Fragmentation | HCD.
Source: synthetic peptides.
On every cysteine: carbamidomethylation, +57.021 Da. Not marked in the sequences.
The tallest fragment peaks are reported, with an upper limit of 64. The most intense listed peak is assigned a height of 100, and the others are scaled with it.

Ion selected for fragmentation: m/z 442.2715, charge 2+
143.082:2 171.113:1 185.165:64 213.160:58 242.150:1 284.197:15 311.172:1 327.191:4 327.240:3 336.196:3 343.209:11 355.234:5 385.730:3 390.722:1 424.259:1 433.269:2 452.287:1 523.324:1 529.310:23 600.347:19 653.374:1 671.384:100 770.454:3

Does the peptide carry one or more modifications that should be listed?
Modifications to report: none.

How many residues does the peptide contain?
Residues: 9.

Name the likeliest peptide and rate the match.
1. LVAASVPAR	0.99

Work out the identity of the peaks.
343.209  y3
529.310  y5
600.347  y6
671.384  y7
336.196  y7(2+)
770.454  y8
385.730  y8(2+)
213.160  b2
284.197  b3
355.234  b4
653.374  y7-H2O
327.191  y7-H2O(2+)
424.259  b5-H2O
523.324  b6-H2O
185.165  a2
327.240  a4
433.269  parent-H2O(2+)
143.082  int(AA)
171.113  int(VA)
242.150  int(VAA)

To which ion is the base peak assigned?
The peak at m/z 671.384 is y7: the last 7 residues (AASVPAR), charge 1+.

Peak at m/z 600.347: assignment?
m/z 600.347 represents y6, namely the last 6 residues (ASVPAR), charge 1+.

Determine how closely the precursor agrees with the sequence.
Referenced to the computed m/z of 442.2716, the error is -0.3 ppm.

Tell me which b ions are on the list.
b2, b3 and b4.